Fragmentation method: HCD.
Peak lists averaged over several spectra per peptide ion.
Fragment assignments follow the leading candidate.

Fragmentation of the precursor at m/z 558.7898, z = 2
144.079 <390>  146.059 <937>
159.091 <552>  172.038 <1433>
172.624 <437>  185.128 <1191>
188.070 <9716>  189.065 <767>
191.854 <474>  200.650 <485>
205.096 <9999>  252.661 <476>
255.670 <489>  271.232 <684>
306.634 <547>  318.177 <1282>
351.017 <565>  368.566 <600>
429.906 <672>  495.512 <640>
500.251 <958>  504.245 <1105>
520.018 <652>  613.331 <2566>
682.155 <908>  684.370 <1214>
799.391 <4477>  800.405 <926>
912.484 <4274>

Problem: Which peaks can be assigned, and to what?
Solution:
mz,ion
205.096,y1
318.177,y2
504.245,y4
185.128,b2
500.251,b4
613.331,b5
684.370,b6
799.391,b7
912.484,b8
159.091,immonium W
800.405,b7 iso1

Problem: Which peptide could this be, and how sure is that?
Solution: {"ALEWLADIW": 0.99}

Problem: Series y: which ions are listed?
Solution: y1, y2 and y4.

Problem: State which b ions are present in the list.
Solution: b2, b4, b5, b6, b7 and b8.

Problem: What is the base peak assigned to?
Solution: The peak at m/z 205.096 belongs to y1, i.e. the last residue (W), charge 1+.